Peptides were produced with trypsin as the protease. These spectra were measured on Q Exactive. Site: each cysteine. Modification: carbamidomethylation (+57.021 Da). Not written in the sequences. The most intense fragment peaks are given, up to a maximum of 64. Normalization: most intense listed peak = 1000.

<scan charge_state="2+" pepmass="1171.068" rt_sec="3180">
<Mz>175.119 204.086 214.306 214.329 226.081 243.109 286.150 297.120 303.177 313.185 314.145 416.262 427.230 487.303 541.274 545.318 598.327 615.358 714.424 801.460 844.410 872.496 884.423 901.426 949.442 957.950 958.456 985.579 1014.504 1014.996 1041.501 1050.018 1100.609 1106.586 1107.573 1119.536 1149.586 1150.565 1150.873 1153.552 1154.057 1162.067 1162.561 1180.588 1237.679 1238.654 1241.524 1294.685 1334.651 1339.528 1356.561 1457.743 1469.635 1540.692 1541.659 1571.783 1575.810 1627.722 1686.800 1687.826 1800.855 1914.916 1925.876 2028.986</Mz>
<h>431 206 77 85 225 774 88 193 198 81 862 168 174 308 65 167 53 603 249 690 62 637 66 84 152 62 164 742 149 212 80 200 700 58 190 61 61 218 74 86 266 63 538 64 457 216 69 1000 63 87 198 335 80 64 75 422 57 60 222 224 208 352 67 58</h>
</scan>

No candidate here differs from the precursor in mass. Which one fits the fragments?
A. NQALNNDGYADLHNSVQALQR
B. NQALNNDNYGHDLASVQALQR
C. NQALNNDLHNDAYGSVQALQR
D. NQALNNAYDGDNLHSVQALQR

The answer is B, NQALNNDNYGHDLASVQALQR. b and y ions matched: 21 for A, 30 for B, 21 for C and 20 for D.

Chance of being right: 0.99
Fragment assignments: 175.119: y1, 226.081: b2-NH3, 243.109: b2, 286.150: a3, 297.120: b3-NH3, 303.177: y2, 313.185: int. QAL, 314.145: b3, 416.262: y3, 427.230: b4, 487.303: y4, 541.274: b5, 598.327: y5-NH3, 615.358: y5, 714.424: y6, 801.460: y7, 872.496: y8, 949.442: y17-NH3^2, 957.950: y17^2, 985.579: y9, 1014.504: y18^2, 1041.501: y19-NH3^2, 1050.018: y19^2, 1100.609: y10, 1162.067: precursor-H2O^2, 1162.561: precursor-NH3^2, 1237.679: y11, 1241.524: b11, 1294.685: y12, 1339.528: b12-NH3, 1356.561: b12, 1457.743: y13, 1469.635: b13, 1540.692: b14, 1571.783: y14, 1627.722: b15, 1686.800: y15, 1800.855: y16, 1914.916: y17, 1925.876: b18